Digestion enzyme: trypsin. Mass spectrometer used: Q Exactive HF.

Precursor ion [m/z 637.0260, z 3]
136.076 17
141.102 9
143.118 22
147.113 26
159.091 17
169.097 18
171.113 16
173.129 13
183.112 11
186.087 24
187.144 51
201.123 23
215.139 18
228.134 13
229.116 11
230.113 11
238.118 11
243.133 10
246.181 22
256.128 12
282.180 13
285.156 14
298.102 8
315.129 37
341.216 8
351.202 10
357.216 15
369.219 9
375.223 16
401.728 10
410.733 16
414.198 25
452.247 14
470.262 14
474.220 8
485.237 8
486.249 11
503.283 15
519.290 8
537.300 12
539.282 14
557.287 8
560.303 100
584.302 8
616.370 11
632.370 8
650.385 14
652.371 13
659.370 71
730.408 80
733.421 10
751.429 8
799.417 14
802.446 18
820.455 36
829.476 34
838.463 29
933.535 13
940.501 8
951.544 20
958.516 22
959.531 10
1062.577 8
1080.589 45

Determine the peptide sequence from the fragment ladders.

From precursor m/z 637.0260 and charge 3+, the neutral mass comes to 1908.056 Da.

y fragments, read from the C-terminus, starting with one water and one proton (19.018):
y1 147.113: +128.095 = K
y2 246.181: +99.068 = V
y3 375.223: +129.042 = E
y4 503.283: +128.060 = Q
y5 560.303: +57.020 = G
y6 659.370: +99.067 = V
y7 730.408: +71.038 = A
y8 829.476: +99.068 = V
y9 958.516: +129.040 = E
Delta mass, final y ion to intact peptide (MH+): 950.55 = an open gap

b ladder as read from the N-terminus, with a proton (1.007) as the base:
b2 169.097: +168.090 = perhaps A + P (order unknown)
b3 282.180: +113.083 = L/I
b? 537.300: +255.120 = an open gap
b? 650.385: +113.085 = L/I
b? 751.429: +101.044 = T
b? 838.463: +87.034 = S
b? 951.544: +113.081 = L/I
b? 1080.589: +129.045 = E

These steps get as far as [gap 168.090]L[gap 255.120]LTSLEVAVGQEVK, leaving the gaps open. L is written for L/I.

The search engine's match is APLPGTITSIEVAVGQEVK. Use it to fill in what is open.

AP accounts for the 168.090 gap (calc. 168.090).
PGT accounts for the 255.120 gap (calc. 255.122).
Whole peptide: calculated 1908.057 Da, measured 1908.056.

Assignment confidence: 0.98
Labelled peaks: {"a2": 141.102, "internal VA-CO": 143.118, "y1": 147.113, "b2": 169.097, "internal VA": 171.113, "internal SI-CO": 173.129, "internal SI-H2O": 183.112, "internal GQ": 186.087, "internal TI-CO": 187.144, "internal SI": 201.123, "internal TI": 215.139, "internal AVG": 228.134, "internal EV": 229.116, "internal PGT-H2O": 238.118, "internal IE": 243.133, "y2": 246.181, "internal PGT": 256.128, "b3": 282.180, "internal VGQ": 285.156, "internal GQE": 315.129, "y3-H2O": 357.216, "y3": 375.223, "internal VGQE": 414.198, "internal PGTIT": 470.262, "y4-NH3": 486.249, "y4": 503.283, "b6-H2O": 519.290, "b6": 537.300, "internal PGTITS": 557.287, "y5": 560.303, "b7-H2O": 632.370, "b7": 650.385, "y6": 659.370, "y7": 730.408, "b8-H2O": 733.421, "b8": 751.429, "b9-H2O": 820.455, "y8": 829.476, "b9": 838.463, "b10-H2O": 933.535, "y9-H2O": 940.501, "b10": 951.544, "y9": 958.516, "b11-H2O": 1062.577, "b11": 1080.589}